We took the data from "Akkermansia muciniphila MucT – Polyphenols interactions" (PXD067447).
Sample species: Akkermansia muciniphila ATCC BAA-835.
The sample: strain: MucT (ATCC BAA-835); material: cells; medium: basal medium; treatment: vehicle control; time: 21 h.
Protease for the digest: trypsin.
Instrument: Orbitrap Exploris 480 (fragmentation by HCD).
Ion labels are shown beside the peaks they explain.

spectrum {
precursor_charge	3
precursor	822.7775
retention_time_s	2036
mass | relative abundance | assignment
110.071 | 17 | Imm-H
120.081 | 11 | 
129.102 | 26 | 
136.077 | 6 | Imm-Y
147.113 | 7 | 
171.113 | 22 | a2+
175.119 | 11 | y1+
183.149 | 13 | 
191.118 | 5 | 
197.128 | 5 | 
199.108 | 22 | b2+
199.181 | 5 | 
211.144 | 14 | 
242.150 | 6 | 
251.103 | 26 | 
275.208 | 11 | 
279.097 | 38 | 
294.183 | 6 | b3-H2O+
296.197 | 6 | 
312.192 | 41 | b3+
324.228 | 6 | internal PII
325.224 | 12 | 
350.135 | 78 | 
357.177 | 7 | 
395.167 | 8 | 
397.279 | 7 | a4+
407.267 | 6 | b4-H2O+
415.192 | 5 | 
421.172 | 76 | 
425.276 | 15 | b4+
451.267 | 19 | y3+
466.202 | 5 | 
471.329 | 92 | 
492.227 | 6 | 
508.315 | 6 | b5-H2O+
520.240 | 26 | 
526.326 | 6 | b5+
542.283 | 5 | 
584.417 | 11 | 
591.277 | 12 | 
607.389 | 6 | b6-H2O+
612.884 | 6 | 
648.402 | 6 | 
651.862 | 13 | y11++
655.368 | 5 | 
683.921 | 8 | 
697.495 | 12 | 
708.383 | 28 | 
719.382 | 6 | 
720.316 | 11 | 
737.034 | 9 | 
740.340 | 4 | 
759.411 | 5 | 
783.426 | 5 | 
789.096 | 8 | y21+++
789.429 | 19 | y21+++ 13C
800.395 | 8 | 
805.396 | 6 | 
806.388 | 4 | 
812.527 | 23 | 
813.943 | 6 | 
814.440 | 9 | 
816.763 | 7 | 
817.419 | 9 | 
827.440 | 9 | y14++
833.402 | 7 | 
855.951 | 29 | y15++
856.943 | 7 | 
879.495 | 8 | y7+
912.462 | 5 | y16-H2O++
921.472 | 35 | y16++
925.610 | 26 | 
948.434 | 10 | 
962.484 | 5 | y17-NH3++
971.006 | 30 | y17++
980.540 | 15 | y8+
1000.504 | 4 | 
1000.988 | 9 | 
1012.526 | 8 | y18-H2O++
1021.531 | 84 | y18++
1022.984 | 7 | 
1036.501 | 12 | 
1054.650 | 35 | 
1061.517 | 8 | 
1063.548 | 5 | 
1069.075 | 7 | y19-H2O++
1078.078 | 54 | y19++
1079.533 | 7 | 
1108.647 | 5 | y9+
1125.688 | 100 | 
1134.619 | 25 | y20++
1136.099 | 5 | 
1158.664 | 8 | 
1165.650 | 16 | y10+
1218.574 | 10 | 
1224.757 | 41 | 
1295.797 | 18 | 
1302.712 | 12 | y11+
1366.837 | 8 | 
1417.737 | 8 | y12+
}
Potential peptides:
- TPIITVMGHVDHGKTSLLDYIR [near certain, 99%]
PTMs: none; Chemical formula: C110H180N30O32S; Error: +0.2 ppm; Intensity explained: 37%; From protein: Translation initiation factor IF-2 (infB, B2UQQ3); Protein's organism: Akkermansia muciniphila; Residues whose order the peaks leave open: H9-V10, S16-D19, Y20-I21
Likely co-fragmented peptide: DYAAVAELDIIPVKK, 2+, precursor 822.97. Ions: y1+ 147.11, y2+ 275.21, b2+ 279.10, b3+ 350.14, b4+ 421.17, y4+ 471.33, b5+ 520.24, y5+ 584.42, b6+ 591.28, y6+ 697.50, b7+ 720.32, y7+ 812.53, b8+ 833.40, y8+ 925.61, b9+ 948.43, y9+ 1054.65, b10+ 1061.52, y10+ 1125.69, y11+ 1224.76, y12+ 1295.80, y13+ 1366.84